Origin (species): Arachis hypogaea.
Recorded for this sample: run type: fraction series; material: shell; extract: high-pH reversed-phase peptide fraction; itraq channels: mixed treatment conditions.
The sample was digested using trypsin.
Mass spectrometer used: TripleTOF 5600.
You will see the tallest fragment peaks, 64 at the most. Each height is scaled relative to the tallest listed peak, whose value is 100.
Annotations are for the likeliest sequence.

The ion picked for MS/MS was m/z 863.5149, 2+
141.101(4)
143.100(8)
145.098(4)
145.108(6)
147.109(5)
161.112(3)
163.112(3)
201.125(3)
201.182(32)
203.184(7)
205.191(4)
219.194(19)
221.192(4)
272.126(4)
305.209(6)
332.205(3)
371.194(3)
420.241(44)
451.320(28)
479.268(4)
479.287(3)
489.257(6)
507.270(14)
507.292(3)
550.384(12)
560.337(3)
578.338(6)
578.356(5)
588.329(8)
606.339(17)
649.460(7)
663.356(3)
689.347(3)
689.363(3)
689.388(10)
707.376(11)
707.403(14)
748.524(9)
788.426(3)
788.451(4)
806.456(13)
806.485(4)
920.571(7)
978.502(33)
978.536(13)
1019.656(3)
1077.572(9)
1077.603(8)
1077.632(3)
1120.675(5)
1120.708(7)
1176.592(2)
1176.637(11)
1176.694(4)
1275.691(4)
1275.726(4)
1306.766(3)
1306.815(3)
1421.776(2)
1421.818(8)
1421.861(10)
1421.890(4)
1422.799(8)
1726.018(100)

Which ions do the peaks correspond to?
VT internal at 201.125 | VGD internal at 272.126 | VGDV internal at 371.194 | b1 at 420.241 | y1 at 451.320 | a2 at 479.268 | b2-H2O at 489.257 | b2 at 507.270 | y2 at 550.384 | a3 at 578.338 | b3-H2O at 588.329 | b3 at 606.339 | y3 at 649.460 | b4-H2O at 689.388 | b4 at 707.376 | y4 at 748.524 | b5-H2O at 788.451 | b5 at 806.456 | y6 at 920.571 | b7 at 978.502 | y7 at 1019.656 | b8 at 1077.572 | y8 at 1120.675 | b9 at 1176.637 | b10 at 1275.726 | y10 at 1306.766 | precursor at 1726.018

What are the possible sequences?
1. (itraq8)-DSVTVGDVVVK(itraq8) [almost certain, 99%]

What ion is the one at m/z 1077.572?
For m/z 1077.572, the assignment is b8: the first 8 residues (DSVTVGDV), charge 1+.

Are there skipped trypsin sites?
The peptide contains none.

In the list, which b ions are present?
b1, b2, b3, b4, b5, b7, b8, b9 and b10.